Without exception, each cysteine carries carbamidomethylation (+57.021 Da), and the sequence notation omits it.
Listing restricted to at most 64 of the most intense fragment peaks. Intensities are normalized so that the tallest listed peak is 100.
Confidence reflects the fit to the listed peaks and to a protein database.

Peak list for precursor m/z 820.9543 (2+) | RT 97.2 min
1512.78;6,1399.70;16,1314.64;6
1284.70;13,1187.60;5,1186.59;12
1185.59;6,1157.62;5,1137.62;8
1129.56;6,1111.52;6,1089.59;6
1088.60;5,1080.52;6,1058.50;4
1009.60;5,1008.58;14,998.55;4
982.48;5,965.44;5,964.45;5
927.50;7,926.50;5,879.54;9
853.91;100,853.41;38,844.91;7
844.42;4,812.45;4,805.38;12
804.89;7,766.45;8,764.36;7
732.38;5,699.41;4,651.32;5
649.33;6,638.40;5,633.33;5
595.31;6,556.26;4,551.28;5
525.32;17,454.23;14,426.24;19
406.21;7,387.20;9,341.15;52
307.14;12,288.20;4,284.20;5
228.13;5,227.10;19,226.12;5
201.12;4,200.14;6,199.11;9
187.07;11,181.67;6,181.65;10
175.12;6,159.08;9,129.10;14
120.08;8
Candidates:
* KLDFEEIQIPVGPR, probability 99%
Error: +0.4 ppm
Share of listed intensity explained: 18%
Cleavages seen: 10 of 13
Source protein: Energy-dependent translational throttle protein EttA (ettA, P9WQK3)
Precursor neutral mass: 1639.894 Da
Order not shown by the fragments: P10-P13
Assigned peaks:
1512.78;6 "y13",1399.70;16 "y12",1314.64;6 "unknown"
1284.70;13 "y11",1187.60;5 "unknown",1186.59;12 "unknown"
1185.59;6 "unknown",1157.62;5 "unknown",1137.62;8 "y10"
1129.56;6 "unknown",1111.52;6 "unknown",1089.59;6 "unknown"
1088.60;5 "unknown",1080.52;6 "unknown",1058.50;4 "unknown"
1009.60;5 "unknown",1008.58;14 "y9",998.55;4 "unknown"
982.48;5 "unknown",965.44;5 "unknown",964.45;5 "unknown"
927.50;7 "unknown",926.50;5 "unknown",879.54;9 "y8"
853.91;100 "unknown",853.41;38 "unknown",844.91;7 "unknown"
844.42;4 "unknown",812.45;4 "prec-NH3 2+",805.38;12 "unknown"
804.89;7 "unknown",766.45;8 "y7",764.36;7 "unknown"
732.38;5 "unknown",699.41;4 "unknown",651.32;5 "unknown"
649.33;6 "unknown",638.40;5 "y6",633.33;5 "b5"
595.31;6 "unknown",556.26;4 "unknown",551.28;5 "unknown"
525.32;17 "y5",454.23;14 "unknown",426.24;19 "unknown"
406.21;7 "unknown",387.20;9 "unknown",341.15;52 "unknown"
307.14;12 "unknown",288.20;4 "unknown",284.20;5 "unknown"
228.13;5 "unknown",227.10;19 "unknown",226.12;5 "unknown"
201.12;4 "unknown",200.14;6 "unknown",199.11;9 "unknown"
187.07;11 "unknown",181.67;6 "unknown",181.65;10 "unknown"
175.12;6 "y1",159.08;9 "unknown",129.10;14 "unknown"
120.08;8 "Imm-F"

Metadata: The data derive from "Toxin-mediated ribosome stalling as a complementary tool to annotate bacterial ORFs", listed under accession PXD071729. The sample was sourced from Mycobacterium tuberculosis H37Rv. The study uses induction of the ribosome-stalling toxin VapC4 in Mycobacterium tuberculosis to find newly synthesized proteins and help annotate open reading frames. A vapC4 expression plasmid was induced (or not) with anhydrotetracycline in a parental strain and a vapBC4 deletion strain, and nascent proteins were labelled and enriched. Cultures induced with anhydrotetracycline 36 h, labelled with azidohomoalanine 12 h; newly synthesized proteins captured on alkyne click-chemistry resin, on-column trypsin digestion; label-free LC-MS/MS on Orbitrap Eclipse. The proteins had been digested by trypsin. Spectra from Orbitrap Eclipse.